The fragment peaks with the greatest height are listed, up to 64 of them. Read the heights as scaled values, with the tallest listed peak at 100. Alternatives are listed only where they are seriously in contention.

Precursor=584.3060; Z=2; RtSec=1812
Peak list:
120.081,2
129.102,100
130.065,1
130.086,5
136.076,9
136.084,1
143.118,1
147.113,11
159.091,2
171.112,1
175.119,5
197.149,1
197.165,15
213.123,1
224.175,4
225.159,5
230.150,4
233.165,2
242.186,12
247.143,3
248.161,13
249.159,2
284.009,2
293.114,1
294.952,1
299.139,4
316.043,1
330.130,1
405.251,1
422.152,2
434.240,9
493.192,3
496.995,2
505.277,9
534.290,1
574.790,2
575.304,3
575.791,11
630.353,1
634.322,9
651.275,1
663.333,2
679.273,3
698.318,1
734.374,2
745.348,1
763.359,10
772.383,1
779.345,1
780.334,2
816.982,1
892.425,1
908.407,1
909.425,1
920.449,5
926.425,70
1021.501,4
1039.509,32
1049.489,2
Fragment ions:
y1	147.113
y2	248.161
y3	434.240
y4	505.277
y5	634.322
y6	763.359
y7	926.425
y8	1039.509
b2	242.186
b3	405.251
b4	534.290
b5	663.333
b6	734.374
b7	920.449
b8	1021.501
y1-H2O	129.102
y1-NH3	130.086
y2-H2O	230.150
y6-H2O	745.348
y7-H2O	908.407
b2-H2O	224.175
b2-NH3	225.159
precursor-H2O²⁺	575.304
precursor-NH3²⁺	575.791
int. YE	293.114
int. EEA	330.130
int. YEEA	493.192
imm(Y)	136.076
imm(W)	159.091
Peptide call: KIYEEAWTK
Estimated confidence: near certain, 99%
Mods: none
Precursor error: +0.2 ppm
Intensity explained: 84%
Bond coverage: 8 of 8
Organism: Homo sapiens

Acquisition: Taxonomy: Homo sapiens. Fragment ions were generated by HCD.